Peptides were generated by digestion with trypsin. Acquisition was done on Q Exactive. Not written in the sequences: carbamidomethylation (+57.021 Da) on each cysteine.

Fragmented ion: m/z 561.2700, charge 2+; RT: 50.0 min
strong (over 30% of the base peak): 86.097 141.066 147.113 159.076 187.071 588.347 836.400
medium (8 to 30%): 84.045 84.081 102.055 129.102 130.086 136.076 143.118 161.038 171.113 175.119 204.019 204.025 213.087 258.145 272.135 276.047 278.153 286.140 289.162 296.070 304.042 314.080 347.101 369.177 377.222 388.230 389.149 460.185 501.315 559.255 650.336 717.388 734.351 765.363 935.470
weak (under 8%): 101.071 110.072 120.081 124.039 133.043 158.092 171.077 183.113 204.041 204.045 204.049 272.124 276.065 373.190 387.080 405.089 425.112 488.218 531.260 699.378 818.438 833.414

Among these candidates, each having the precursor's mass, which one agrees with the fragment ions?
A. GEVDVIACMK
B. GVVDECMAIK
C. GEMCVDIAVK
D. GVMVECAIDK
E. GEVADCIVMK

Best fit: E

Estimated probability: 99%
Peak annotations:
* 84.045 = imm E-H2O
* 84.081 = imm K-NH3
* 86.097 = imm L/I
* 102.055 = imm E
* 129.102 = y1-H2O+
* 130.086 = y1-NH3+
* 133.043 = imm C(cam)
* 143.118 = internal VA-CO
* 147.113 = y1+
* 159.076 = a2+
* 171.113 = internal VA
* 187.071 = b2+
* 258.145 = a3+
* 276.065 = internal DC
* 278.153 = y2+
* 286.140 = b3+
* 347.101 = internal ADC
* 373.190 = internal CIV
* 377.222 = y3+
* 389.149 = internal DCI
* 460.185 = internal ADCI
* 488.218 = internal DCIV
* 650.336 = y5+
* 765.363 = y6+
* 836.400 = y7+
* 935.470 = y8+